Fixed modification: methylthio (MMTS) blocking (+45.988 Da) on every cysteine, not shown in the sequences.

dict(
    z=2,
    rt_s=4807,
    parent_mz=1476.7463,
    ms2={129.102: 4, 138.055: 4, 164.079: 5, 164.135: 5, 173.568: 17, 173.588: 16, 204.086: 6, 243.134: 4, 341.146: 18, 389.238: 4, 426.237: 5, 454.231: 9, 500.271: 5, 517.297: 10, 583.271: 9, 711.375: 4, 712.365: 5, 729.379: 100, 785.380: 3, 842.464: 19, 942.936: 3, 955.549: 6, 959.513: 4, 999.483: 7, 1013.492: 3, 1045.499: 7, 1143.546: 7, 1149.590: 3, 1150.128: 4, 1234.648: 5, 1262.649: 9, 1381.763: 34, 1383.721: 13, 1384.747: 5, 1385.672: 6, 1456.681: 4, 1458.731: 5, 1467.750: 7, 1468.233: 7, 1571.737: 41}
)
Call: ADLEPESFRPNLSDPSELLLPDQIEK (fairly confident)
Chemical formula: C130H206N32O46 | Precursor mass error: +0.6 ppm | Matched intensity: 76% | Bond coverage: 11 of 25 | Protein match: Oxidation resistance protein 1 (Oxr1, Q4KMM3) | Neutral mass: 2951.478 Da | Residues whose order the peaks leave open: A1-D2, L3-E4, P5-E6, S7-R9, P10-D14, P15-E17, P21-D22, I24-K26
Fragment matches:
389.238 → y(3)
517.297 → y(4)
729.379 → y(6)
842.464 → y(7)
955.549 → y(8)
1381.763 → y(12)
1149.590 → y(20)^2+
1262.649 → y(22)^2+
1383.721 → y(24)^2+
1045.499 → b(9)
1571.737 → b(14)
942.936 → b(17)^2+
999.483 → b(18)^2+
129.102 → y(1)-18
500.271 → y(4)-17
711.375 → y(6)-18
712.365 → y(6)-17
1467.750 → precursor-18^2+
1468.233 → precursor-17^2+
243.134 → internal-LE
341.146 → internal-PDQ
454.231 → internal-LPDQ
583.271 → internal-PDQIE

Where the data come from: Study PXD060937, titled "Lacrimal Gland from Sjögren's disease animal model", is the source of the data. Sample species: Mus musculus. Recorded for this sample: material: lacrimal gland; strain: BALB/c; health: healthy control; time: 38 weeks of age; extract: urea lysate, S-Trap tryptic digest. Proteins were proteolysed with trypsin. Instrument = Orbitrap Fusion ETD; fragmentation = HCD.